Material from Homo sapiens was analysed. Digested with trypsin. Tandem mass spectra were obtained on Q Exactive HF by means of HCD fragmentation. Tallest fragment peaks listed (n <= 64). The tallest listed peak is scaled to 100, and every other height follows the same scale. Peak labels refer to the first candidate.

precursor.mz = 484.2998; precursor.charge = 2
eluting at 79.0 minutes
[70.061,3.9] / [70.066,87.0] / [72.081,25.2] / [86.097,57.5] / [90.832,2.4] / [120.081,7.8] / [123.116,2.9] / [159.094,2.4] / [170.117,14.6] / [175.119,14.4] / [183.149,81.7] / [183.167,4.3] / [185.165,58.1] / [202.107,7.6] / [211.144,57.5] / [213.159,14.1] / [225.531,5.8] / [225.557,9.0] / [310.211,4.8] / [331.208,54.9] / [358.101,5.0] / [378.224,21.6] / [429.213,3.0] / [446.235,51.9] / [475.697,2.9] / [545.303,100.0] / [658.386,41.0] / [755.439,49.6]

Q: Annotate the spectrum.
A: imm(P) = 70.066 | imm(V) = 72.081 | imm(L/I) = 86.097 | y1+ = 175.119 | int. PL-CO = 183.149 | a2+ = 185.165 | int. PL = 211.144 | b2+ = 213.159 | b3+ = 310.211 | y3+ = 331.208 | y7++ = 378.224 | y4-NH3+ = 429.213 | y4+ = 446.235 | y5+ = 545.303 | y6+ = 658.386 | y7+ = 755.439

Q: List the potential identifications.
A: LVPLVN[Deamidated]GVR
Assignment confidence: very high, 99%
Also possible: none

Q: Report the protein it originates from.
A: Monofunctional C1-tetrahydrofolate synthase, mitochondrial (MTHFD1L, Q6UB35), residues 522 to 530.

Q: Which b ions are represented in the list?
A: b2 and b3.

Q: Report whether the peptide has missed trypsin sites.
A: Count: 0.

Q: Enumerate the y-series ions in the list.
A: y1, y3, y4, y5, y6 and y7.